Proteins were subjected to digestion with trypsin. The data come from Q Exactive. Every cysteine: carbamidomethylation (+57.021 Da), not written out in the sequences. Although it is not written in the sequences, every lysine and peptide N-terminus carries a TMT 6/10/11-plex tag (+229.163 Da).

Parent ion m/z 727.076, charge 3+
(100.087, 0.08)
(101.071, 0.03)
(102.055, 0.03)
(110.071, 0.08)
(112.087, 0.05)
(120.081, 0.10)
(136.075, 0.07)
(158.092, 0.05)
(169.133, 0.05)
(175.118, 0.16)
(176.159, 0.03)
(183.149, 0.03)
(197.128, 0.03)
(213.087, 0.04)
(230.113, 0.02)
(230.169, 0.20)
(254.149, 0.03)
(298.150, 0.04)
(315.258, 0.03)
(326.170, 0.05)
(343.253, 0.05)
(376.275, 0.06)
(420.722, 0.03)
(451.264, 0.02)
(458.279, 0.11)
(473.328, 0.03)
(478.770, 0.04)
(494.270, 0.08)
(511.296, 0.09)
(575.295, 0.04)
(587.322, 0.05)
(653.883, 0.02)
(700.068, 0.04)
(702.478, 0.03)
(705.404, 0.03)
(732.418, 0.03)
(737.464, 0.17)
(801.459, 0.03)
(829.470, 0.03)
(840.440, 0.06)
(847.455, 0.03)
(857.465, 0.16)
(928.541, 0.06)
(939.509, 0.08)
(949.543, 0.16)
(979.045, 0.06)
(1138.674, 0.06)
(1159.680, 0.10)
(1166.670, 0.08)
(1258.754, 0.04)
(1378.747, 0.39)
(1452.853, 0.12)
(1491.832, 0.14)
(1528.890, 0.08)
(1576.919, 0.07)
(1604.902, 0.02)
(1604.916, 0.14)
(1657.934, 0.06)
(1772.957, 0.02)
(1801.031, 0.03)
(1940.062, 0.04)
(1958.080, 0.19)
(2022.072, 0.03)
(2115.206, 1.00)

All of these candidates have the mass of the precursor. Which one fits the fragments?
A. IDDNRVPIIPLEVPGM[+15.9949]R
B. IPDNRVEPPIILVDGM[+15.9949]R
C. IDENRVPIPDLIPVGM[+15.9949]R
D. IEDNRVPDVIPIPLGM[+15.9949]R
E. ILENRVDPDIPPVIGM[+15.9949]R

C, peptide IDENRVPIPDLIPVGM[+15.9949]R.

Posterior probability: 0.99
Peak annotations: immonium E = 102.055, immonium R-NH3 = 112.087, y1-NH3+ = 158.092, y1+ = 175.118, tag ion = 230.169, internal PVG = 254.149, a1+ = 315.258, internal IPD = 326.170, b1+ = 343.253, b5-NH3++ = 420.722, b2+ = 458.279, b6++ = 478.770, y5-CH4SO+ = 511.296, y5+ = 575.295, b3+ = 587.322, y7-CH4SO+ = 737.464, y7+ = 801.459, a5+ = 829.470, b5-NH3+ = 840.440, b5+ = 857.465, b6-NH3+ = 939.509, y9-CH4SO+ = 949.543, a8+ = 1138.674, y11-CH4SO+ = 1159.680, b8+ = 1166.670, y12-CH4SO+ = 1258.754, b10+ = 1378.747, b11+ = 1491.832, y14-CH4SO+ = 1528.890, a12+ = 1576.919, b12+ = 1604.916, y15-CH4SO+ = 1657.934, y16-CH4SO+ = 1772.957, b14+ = 1801.031